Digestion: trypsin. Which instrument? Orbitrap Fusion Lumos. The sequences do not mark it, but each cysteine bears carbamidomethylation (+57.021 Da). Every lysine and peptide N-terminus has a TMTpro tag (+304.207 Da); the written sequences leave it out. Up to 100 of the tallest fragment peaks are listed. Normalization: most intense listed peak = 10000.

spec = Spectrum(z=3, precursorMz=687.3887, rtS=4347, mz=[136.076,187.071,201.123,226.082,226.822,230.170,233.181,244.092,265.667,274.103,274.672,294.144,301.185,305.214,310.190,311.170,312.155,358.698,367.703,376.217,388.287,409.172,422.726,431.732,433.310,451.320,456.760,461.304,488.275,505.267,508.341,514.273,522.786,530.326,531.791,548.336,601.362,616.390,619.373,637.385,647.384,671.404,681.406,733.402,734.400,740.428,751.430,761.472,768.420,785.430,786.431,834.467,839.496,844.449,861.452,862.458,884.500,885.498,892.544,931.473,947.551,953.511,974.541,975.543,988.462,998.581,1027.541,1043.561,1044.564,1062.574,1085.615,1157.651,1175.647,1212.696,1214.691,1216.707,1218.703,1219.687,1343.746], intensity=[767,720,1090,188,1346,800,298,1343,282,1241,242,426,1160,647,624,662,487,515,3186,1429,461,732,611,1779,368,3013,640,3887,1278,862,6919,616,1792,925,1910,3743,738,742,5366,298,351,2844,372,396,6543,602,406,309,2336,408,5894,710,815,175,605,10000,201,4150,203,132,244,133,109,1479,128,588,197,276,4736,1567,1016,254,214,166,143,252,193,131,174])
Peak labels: y1 +K 451.320; y2 +G 508.341; y3 +Y 671.404; y4 +S[Formyl] 786.431; y5 +V 885.498; y6 +I 998.581; y7 +S 1085.615; b2 +GV 461.304; b3 +S 548.336; b4 +A 619.373; b5 +D 734.400; b6 +Q 862.458; b7 +I 975.543; b8 +S 1062.574; y4-H2O 768.420; b3-H2O 530.326; b4-H2O 601.362; b6-H2O 844.449; b8-H2O 1044.564; b9-H2O 1157.651; a2 433.310; a6 834.467; a7 947.551; AD internal 187.071; IS internal 201.123; DQ internal 244.092; SAD internal 274.103; Imm-Y 136.076; cleaved tag 305.214
Candidate sequences: {"GVSADQISIVS[Formyl]YGK": "90%"}
PTMs: formylation on S11
Formula: C79[13C]14H152N18[15N]4O29
Theoretical neutral mass: 2059.1447 Da
Precursor mass error: -0.2 ppm
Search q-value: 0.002
Stretches of unproven order: G1-V2